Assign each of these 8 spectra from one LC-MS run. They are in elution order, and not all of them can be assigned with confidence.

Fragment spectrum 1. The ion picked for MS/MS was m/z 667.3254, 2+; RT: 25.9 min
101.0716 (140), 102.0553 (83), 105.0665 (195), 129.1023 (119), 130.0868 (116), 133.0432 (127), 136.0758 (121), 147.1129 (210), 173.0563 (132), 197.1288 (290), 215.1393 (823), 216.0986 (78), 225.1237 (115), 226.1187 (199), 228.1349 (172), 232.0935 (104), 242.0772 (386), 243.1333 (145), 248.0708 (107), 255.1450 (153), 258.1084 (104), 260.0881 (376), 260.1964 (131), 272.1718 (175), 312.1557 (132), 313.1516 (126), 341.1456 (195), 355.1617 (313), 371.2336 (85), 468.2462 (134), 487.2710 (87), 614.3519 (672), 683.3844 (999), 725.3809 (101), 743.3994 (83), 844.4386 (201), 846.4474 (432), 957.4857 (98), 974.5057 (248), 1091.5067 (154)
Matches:
1. ELSC[Carbamidomethyl]TEPQELK - 0.99
Bond coverage: 6 of 10
Protein: TBC1 domain family member 24 (TBC1D24, A0ABI7WMX9)
Stretches of unproven order: E1-L2, S3-C4, P7-E9
Assignments:
ion	m/z
imm. Q	101.0716
a1	102.0553
y1-H2O	129.1023
y1-NH3	130.0868
imm. C(cam)	133.0432
y1	147.1129
a2	215.1393
b2-H2O	225.1237
b2	243.1333
y2	260.1964
b3-H2O	312.1557
internal EPQ	355.1617
y3-H2O	371.2336
internal PQEL	468.2462
y5	614.3519
y6-H2O	725.3809
y6	743.3994
y7	844.4386
y9	1091.5067
Likely interfering peptide: DGSVQYPVSQPR (2+), giving b2 173.0563, b3 260.0881, y2 272.1718, y6 683.3844, y7 846.4474, y8 974.5057

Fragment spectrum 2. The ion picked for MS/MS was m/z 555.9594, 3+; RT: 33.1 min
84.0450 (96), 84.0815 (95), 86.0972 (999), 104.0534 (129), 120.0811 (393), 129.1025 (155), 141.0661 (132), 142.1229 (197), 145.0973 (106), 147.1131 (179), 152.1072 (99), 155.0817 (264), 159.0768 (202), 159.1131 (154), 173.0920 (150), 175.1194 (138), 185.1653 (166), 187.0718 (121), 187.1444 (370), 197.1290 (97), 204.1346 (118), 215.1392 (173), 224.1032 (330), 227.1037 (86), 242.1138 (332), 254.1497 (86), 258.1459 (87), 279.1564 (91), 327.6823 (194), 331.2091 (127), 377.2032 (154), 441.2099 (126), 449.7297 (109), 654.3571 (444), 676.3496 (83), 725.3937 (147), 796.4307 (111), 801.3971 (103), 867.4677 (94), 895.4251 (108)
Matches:
1. ATSVPGSAQAAAPPEVGR - 0.90
Bond coverage: 8 of 17
Protein: Zinc finger piccolo-type domain-containing protein (BSN, A0ABI7ZKT6)
Stretches of unproven order: A1-T2, S3-Q9, P14-E15, V16-G17
Assignments:
ion	m/z
imm. E-H2O	84.0450
a2	145.0973
b2-H2O	155.0817
b2	173.0920
y1	175.1194
b3-H2O	242.1138
internal VPG	254.1497
y5²⁺	279.1564
y6²⁺	327.6823
y3	331.2091
internal PGSAQ	441.2099
y6	654.3571
y7	725.3937
y8	796.4307
y9	867.4677

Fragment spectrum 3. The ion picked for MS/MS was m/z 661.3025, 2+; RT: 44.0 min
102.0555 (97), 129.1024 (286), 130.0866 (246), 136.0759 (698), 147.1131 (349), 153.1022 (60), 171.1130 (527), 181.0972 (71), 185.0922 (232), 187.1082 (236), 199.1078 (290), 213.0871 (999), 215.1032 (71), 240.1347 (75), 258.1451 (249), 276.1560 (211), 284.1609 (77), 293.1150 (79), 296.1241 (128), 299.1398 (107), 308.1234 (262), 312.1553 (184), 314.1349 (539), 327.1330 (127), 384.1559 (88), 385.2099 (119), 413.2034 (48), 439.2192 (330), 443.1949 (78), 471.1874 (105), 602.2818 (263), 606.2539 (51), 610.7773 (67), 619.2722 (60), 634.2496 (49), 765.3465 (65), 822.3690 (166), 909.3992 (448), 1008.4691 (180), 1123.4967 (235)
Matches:
1. TPDVSGYYYEK - 0.99
Bond coverage: 10 of 10
Protein: Microtubule associated protein 1B (MAP1B, A0ABI7Y8G7)
Stretches of unproven order: none
Assignments:
ion	m/z
imm. E	102.0555
y1-H2O	129.1024
y1-NH3	130.0866
imm. Y	136.0759
y1	147.1131
a2	171.1130
b2-H2O	181.0972
internal PD-CO	185.0922
internal VS	187.1082
b2	199.1078
internal PD	213.0871
internal DV	215.1032
y2-H2O	258.1451
y2	276.1560
internal YE	293.1150
b3-H2O	296.1241
internal YY-CO	299.1398
internal SGY	308.1234
internal PDV	312.1553
b3	314.1349
internal YY	327.1330
internal GYY	384.1559
a4	385.2099
b4	413.2034
y3	439.2192
internal SGYY	471.1874
y4	602.2818
y10²⁺	610.7773
internal PDVSGY	619.2722
y5	765.3465
y6	822.3690
y7	909.3992
y8	1008.4691
y9	1123.4967

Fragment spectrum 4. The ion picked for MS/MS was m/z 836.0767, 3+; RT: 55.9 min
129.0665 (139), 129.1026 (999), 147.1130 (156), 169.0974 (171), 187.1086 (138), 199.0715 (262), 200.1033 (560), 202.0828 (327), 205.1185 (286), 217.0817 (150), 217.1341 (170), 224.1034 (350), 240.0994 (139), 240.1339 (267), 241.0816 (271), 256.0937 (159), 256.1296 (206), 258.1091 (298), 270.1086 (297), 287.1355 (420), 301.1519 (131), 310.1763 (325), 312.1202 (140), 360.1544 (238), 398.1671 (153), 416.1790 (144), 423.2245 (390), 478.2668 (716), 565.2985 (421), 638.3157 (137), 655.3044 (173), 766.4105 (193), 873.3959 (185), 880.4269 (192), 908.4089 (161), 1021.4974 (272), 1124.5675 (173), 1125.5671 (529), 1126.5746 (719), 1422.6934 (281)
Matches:
1. GSEKPSTGEPTTHIPPLDSQGANSV - 0.60
Assignments:
ion	m/z
y2-H2O	187.1086
y2	205.1185
b3-H2O	256.0937
y3-H2O	301.1519
b13²⁺	655.3044
b9	873.3959
b20-H2O²⁺	1021.4974
b14	1422.6934
Likely interfering peptide: ESAQEPFDTVSPAYK (2+), giving y1 147.1130, b2 217.0817, y2 310.1763, b4 416.1790, y4 478.2668, y5 565.2985, y10 1124.5675

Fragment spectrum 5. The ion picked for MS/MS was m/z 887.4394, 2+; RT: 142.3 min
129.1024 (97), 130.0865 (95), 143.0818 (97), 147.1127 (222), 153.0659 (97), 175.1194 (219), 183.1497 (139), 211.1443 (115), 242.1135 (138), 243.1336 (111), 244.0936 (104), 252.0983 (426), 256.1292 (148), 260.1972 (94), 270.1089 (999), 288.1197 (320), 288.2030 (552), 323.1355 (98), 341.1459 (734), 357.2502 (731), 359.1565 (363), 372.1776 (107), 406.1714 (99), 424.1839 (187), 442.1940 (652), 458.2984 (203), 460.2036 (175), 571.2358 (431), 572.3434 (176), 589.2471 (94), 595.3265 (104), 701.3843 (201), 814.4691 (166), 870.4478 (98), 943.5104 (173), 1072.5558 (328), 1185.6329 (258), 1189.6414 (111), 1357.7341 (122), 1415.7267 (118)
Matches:
1. [Acetyl]-GSTATEIEELENTPLK - 0.99
Bond coverage: 13 of 15
Protein: Phosphodiesterase (PDE1A, A0ABI7ZAR6)
Stretches of unproven order: G1-T3
Assignments:
ion	m/z
y1-H2O	129.1024
y1-NH3	130.0865
y1	147.1127
internal PL-CO	183.1497
internal PL	211.1443
internal EI	243.1336
internal EN	244.0936
y2	260.1972
b3-H2O	270.1089
b3	288.1197
b4-H2O	341.1459
y3	357.2502
b4	359.1565
internal EIE	372.1776
b5-H2O	442.1940
y4	458.2984
b5	460.2036
b6-H2O	571.2358
y5	572.3434
b6	589.2471
y6	701.3843
y7	814.4691
y8	943.5104
y9	1072.5558
y10	1185.6329
y12	1415.7267

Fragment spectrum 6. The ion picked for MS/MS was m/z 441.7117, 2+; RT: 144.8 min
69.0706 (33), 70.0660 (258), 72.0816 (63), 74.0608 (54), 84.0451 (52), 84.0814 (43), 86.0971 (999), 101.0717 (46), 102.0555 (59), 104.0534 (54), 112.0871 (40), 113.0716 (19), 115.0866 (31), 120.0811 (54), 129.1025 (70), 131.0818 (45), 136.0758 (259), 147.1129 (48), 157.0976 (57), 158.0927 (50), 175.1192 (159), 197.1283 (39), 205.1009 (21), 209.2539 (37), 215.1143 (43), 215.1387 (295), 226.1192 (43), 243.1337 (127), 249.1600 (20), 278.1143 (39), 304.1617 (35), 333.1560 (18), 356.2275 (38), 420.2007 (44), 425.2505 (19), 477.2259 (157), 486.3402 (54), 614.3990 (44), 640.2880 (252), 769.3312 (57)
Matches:
1. IEYGGMGR - 0.99
Bond coverage: 5 of 7
Protein: Carboxymethylenebutenolidase homolog (CMBL, A0ABI7ZC23)
Stretches of unproven order: G5-G7
Assignments:
ion	m/z
imm. E-H2O	84.0451
imm. L/I	86.0971
imm. E	102.0555
imm. M	104.0534
imm. R-NH3	112.0871
imm. Y	136.0758
y1-NH3	158.0927
y1	175.1192
y2-NH3	215.1143
a2	215.1387
b2	243.1337
internal YGG	278.1143
y4	420.2007
y5	477.2259
y6	640.2880
y7	769.3312

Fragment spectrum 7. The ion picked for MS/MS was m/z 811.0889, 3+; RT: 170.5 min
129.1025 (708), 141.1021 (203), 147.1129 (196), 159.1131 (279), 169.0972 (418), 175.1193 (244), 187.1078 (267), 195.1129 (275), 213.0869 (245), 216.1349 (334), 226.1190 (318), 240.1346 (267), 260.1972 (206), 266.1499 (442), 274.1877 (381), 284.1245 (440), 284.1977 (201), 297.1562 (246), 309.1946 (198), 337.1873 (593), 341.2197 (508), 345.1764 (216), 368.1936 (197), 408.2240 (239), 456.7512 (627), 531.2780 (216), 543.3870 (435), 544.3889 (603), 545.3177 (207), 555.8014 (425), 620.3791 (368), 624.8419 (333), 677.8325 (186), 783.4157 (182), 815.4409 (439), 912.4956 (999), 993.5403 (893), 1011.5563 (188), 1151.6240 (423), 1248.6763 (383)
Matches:
1. SVATGPMTPQAAAPPAAPPAFPEVR - 0.90
Bond coverage: 7 of 24
Protein: G protein-regulated inducer of neurite outgrowth C-terminal domain-containing protein (GPRIN1, A0ABI7ZHQ7)
Stretches of unproven order: S1-V2, A3-A13, P15-A17, P19-E23
Assignments:
ion	m/z
a2	159.1131
b2-H2O	169.0972
y1	175.1193
b2	187.1078
b3-H2O	240.1346
internal APP	266.1499
y2	274.1877
internal PQA	297.1562
internal AAPP	337.1873
internal PQAA	368.1936
y7²⁺	408.2240
y8²⁺	456.7512
y12²⁺	624.8419
y7	815.4409
y8	912.4956
y11	1151.6240
y12	1248.6763

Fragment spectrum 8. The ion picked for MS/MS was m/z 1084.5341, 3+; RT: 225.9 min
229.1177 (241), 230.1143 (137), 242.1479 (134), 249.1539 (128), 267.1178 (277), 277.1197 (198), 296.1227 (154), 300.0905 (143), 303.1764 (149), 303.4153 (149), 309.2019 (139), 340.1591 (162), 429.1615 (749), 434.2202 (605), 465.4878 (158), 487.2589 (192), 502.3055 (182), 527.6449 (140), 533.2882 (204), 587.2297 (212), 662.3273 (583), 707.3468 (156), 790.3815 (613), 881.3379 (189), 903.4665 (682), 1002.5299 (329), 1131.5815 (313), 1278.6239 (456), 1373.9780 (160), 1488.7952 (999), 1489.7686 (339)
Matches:
1. MYPTDDSAPLSAGTLDQPLFEVIQEVMQR - 0.90
Bond coverage: 10 of 28
Protein: Glycogen debranching enzyme (AGL, A0ABI7YP35)
Stretches of unproven order: M1-A8, P9-Q17, P18-F20, Q28-R29
Assignments:
ion	m/z
internal LD	229.1177
internal AGT	230.1143
internal IQ	242.1479
a2	267.1178
internal FE	277.1197
y2	303.1764
internal PTDD	429.1615
y3	434.2202
y4	533.2882
internal PTDDSA	587.2297
y5	662.3273
y6	790.3815
b8	881.3379
y7	903.4665
y8	1002.5299
y9	1131.5815
y12	1488.7952

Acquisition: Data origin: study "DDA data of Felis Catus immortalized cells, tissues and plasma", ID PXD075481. Sample: Felis catus. Recorded for this sample: material: brain tissue; health: healthy. Protease used: trypsin. The measurements used Q Exactive HF as the mass spectrometer and HCD for fragmentation.